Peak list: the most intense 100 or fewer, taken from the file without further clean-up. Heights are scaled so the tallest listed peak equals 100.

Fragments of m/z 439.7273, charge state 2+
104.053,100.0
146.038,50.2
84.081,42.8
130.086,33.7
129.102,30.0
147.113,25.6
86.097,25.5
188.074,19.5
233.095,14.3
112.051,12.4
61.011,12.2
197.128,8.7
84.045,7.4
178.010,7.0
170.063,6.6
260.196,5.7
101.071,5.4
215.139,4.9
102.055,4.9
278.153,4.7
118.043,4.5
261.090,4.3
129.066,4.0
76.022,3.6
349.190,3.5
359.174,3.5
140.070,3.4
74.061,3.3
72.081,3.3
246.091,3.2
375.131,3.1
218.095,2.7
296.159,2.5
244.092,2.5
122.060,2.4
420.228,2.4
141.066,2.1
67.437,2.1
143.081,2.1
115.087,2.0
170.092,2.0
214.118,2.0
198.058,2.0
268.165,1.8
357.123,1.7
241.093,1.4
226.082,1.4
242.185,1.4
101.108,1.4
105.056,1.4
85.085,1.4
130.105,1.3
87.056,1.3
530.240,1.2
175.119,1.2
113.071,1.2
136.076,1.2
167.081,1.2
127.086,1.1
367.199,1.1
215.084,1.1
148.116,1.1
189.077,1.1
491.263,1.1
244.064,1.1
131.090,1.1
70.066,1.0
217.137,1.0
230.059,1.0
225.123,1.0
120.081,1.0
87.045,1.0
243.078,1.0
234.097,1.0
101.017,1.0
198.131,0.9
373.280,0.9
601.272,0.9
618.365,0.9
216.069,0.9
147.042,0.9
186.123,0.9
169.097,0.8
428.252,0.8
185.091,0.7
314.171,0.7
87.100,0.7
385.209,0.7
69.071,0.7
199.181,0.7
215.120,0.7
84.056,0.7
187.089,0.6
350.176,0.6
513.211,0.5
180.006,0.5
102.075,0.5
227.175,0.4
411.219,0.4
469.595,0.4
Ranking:
#1 MENMILK 85%
#2 something else 15%
Formula: C37H67N9O11S2
Calculated monoisotopic mass: 877.4401 Da
Cleavages seen: 5 of 6
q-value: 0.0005
Organism: Priestia megaterium
Measured neutral mass: 877.440 Da
Explained peaks: 84.05 is imm. E-H2O, 84.08 is imm. K-NH3, 85.09 is imm. K-NH3 M+1, 86.10 is imm. L/I, 87.06 is imm. N, 87.10 is imm. L/I M+1, 101.11 is imm. K, 102.06 is imm. E, 104.05 is imm. M, 105.06 is imm. M M+1, 129.10 is y(1)-H2O, 130.09 is y(1)-NH3, 130.11 is y(1)-H2O M+1, 131.09 is y(1)-NH3 M+1, 147.11 is y(1), 148.12 is y(1) M+1, 199.18 is internal IL-CO, 218.10 is internal NM-CO, 226.08 is internal EN-H2O, 227.18 is internal IL, 233.10 is a(2), 234.10 is a(2) M+1, 242.19 is y(2)-H2O, 243.08 is b(2)-H2O, 244.09 is internal EN, 246.09 is internal NM, 260.20 is y(2), 261.09 is b(2), 357.12 is b(3)-H2O, 359.17 is internal NMI, 373.28 is y(3), 375.13 is b(3), 618.37 is y(5)

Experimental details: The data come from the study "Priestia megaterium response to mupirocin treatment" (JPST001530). Species sampled: Priestia megaterium NBRC 15308 = ATCC 14581. Sample details: strain: NBRC 15308 (ATCC 14581). The enzyme used for digestion was trypsin. Data were collected on Q Exactive.